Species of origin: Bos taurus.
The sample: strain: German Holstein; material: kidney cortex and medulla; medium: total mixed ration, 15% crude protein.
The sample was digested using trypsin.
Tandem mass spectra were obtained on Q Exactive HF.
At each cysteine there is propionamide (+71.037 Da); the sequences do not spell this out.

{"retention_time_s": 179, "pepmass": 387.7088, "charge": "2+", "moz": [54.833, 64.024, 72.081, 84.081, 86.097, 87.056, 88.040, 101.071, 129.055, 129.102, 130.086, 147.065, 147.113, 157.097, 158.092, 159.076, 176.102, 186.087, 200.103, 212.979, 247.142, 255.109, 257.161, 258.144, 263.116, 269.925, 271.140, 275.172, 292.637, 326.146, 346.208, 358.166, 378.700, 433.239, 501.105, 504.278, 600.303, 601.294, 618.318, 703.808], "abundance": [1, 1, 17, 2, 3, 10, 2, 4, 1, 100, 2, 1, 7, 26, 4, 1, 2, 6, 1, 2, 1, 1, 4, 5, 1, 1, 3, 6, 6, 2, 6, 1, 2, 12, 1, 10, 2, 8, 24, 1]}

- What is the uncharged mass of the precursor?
  (m/z − 1.00728) × 2 = 773.403 Da.

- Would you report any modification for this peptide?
  No.

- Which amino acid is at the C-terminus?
  K = lysine.

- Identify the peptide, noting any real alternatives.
  1) GVNASAQK, probability 0.99

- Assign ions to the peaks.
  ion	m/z
y1	147.11
y2	275.17
y3	346.21
y4	433.24
y5	504.28
y6	618.32
b2	157.10
b3	271.14
y1-17	130.09
y2-18	257.16
y2-17	258.14
y6-17	601.29
a2	129.10
parent-18^2	378.70
internal NA-28	158.09
internal AS	159.08
internal NA	186.09
internal AQ	200.10
imm V	72.08
imm K-17	84.08
imm N	87.06
imm Q	101.07

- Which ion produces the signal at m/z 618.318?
  That's y6 at m/z 618.318, in other words the last 6 residues (NASAQK), charge 1+.

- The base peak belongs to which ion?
  m/z 129.102 is due to a2, that is, the first 2 residues (GV), charge 1+, minus CO.

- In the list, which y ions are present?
  y1, y2, y3, y4, y5 and y6.